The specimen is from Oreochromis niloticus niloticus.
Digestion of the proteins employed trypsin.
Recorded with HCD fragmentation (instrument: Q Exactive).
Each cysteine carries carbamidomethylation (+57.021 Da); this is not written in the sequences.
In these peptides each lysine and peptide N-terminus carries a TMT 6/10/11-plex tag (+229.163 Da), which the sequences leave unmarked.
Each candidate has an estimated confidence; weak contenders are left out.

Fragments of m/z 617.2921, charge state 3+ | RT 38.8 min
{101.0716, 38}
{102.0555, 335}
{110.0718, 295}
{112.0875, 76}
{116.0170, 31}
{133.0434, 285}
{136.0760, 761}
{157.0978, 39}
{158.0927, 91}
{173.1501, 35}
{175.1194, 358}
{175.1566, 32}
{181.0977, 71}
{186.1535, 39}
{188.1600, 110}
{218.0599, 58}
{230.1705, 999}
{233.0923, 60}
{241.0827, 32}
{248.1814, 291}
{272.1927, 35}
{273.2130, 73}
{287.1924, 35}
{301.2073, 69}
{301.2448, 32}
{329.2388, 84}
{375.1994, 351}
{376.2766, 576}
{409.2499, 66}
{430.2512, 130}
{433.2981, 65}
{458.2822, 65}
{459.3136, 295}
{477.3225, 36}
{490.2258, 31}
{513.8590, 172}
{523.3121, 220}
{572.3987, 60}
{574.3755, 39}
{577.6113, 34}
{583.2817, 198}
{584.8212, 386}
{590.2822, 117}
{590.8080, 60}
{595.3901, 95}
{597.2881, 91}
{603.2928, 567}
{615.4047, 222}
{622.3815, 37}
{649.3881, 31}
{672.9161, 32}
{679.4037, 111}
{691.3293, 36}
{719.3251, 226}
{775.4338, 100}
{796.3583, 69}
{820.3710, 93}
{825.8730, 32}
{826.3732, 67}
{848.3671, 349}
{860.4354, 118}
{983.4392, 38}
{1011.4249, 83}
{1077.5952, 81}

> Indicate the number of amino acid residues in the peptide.
Peptide length = 11 residues.

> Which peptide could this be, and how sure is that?
#1 AECEEYCGVM[Oxidation]K | near certain, 99%

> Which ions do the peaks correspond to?
230.1705 -> intact tag, 136.0760 -> imm Y, 376.2766 -> y1, 848.3671 -> b5, 102.0555 -> imm E, 459.3136 -> y2-CH4SO, 133.0434 -> imm C(cam), 719.3251 -> b4, 615.4047 -> y4-CH4SO, 523.3121 -> y2, 430.2512 -> b2, 590.2822 -> b3, 679.4037 -> y4, 775.4338 -> y5-CH4SO, 820.3710 -> a5, 1011.4249 -> b6, 273.2130 -> a1, 301.2073 -> b1, 983.4392 -> a6, 622.3815 -> y3, 691.3293 -> a4

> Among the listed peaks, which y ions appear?
y1, y2, y3 and y4.

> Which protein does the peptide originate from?
Protein AMBP (ambp, I3J7Q1), residues 335 to 345.